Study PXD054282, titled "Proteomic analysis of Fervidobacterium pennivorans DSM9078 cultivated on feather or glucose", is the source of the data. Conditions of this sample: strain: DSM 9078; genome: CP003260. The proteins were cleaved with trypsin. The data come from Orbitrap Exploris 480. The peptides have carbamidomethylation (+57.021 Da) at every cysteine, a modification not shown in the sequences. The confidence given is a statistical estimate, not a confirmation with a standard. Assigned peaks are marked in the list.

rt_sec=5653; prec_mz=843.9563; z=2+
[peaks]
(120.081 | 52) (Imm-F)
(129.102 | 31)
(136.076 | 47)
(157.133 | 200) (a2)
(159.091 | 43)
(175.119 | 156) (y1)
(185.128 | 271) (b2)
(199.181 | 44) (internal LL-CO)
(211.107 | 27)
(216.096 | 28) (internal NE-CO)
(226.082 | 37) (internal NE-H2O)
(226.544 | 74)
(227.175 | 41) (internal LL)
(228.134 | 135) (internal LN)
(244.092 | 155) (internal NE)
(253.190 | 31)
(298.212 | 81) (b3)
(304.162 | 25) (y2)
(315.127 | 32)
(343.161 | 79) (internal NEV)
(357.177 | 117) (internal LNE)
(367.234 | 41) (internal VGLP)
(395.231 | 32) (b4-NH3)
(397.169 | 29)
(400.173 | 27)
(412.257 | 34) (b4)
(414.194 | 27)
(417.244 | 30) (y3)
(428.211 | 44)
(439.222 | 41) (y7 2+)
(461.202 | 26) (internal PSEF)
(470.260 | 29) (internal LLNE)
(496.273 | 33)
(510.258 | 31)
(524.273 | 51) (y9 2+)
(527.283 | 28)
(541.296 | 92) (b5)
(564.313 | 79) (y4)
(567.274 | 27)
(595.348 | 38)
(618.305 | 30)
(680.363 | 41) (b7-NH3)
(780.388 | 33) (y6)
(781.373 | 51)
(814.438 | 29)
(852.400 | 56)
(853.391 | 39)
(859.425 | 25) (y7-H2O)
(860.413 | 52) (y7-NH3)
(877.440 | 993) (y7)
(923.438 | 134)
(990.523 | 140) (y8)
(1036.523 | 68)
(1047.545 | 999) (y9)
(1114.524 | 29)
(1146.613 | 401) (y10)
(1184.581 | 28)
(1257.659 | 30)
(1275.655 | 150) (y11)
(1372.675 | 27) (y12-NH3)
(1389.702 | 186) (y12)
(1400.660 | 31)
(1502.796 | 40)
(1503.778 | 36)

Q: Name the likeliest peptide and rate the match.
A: ALLNEVGLPSEFLER
Confidence in the match: 99%